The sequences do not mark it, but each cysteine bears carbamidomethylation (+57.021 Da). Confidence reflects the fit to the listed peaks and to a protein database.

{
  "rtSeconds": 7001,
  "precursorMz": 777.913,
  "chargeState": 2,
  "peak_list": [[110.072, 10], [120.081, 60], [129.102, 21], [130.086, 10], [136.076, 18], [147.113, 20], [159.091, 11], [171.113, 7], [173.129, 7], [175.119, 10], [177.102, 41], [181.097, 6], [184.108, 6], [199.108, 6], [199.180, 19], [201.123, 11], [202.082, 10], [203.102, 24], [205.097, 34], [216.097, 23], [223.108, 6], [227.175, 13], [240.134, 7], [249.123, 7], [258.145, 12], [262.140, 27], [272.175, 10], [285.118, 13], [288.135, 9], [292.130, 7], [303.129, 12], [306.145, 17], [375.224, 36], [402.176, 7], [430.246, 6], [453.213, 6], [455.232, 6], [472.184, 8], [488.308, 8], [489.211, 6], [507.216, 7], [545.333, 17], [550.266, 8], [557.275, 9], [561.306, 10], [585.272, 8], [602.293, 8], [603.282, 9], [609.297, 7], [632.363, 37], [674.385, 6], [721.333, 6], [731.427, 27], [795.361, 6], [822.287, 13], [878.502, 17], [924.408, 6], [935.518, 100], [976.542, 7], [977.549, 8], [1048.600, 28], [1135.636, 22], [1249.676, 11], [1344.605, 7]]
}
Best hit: GFTNSLGFVSGIIDK
Confidence: near certain, 99%
Calculated monoisotopic mass: 1553.8090 Da; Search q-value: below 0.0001; Taxon: Nematostella vectensis; Precursor neutral mass: 1553.811 Da; Order taken from the database: G1-F2
Fragment assignments:
935.518	y9
120.081	imm(F)
177.102	a2
632.363	y6
375.224	y3
205.097	b2
1048.600	y10
262.140	y2
731.427	y7
216.097	internal TN
1135.636	y11
129.102	y1-H2O
147.113	y1
199.180	internal II-CO
545.333	y5
878.502	y8
306.145	b3
227.175	internal II
285.118	internal TNS-H2O
258.145	internal SLG
303.129	internal TNS
1249.676	y12
201.123	internal SL
202.082	internal NS
130.086	y1-NH3
288.135	b3-H2O
603.282	b6-NH3
488.308	y4
602.293	b6-H2O
173.129	internal SL-CO
240.134	internal SLG-H2O
171.113	internal LG
507.216	b5
402.176	b4-H2O
249.123	internal FT
489.211	b5-H2O

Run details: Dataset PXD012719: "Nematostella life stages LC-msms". Organism: Nematostella vectensis. Cleaved with trypsin. Spectra were acquired by HCD fragmentation; the instrument was Q Exactive.